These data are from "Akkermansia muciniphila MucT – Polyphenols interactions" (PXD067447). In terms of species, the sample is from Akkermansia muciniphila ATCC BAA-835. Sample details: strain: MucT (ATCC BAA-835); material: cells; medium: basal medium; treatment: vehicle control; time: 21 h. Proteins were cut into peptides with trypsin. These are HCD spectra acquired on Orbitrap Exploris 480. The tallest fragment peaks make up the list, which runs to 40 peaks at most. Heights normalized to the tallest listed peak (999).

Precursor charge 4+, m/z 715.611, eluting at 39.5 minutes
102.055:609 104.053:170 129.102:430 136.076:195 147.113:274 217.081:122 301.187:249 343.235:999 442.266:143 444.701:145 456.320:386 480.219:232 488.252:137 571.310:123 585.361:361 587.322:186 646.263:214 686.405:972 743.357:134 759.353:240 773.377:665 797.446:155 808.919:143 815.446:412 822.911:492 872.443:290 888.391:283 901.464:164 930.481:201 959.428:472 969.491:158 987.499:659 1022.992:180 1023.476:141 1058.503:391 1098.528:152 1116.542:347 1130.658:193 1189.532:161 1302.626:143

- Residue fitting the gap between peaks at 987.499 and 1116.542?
  The distance between the peaks is 129.043, which fits the residue mass of glutamate (E), 129.043.

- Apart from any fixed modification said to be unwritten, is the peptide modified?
  The answer is no.

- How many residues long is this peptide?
  It contains 26 residues.

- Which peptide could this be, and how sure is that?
  * TDDKGELEAVMLKDVVEGDETELPVK: 99%

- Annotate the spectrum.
  y3 343.235, y6 686.405, b14²⁺ 773.377, y9 987.499, immonium E 102.055, b15²⁺ 822.911, b9 959.428, y1-H2O 129.102, y7 815.446, b10 1058.503, y4 456.320, y5 585.361, y10 1116.542, b16²⁺ 872.443, b8 888.391, y1 147.113, b7 759.353, b9²⁺ 480.219, b6 646.263, y8 930.481, b19²⁺ 1022.992, immonium M 104.053, y16²⁺ 901.464, b11 1189.532, y9-H2O 969.491, y7-H2O 797.446, y10-H2O 1098.528, b8²⁺ 444.701, internal-KDVV 442.266, b12 1302.626, internal-MLKD 488.252, b2 217.081

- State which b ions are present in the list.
  b2, b6, b7, b8, b9, b10, b11, b12, b14, b15, b16 and b19.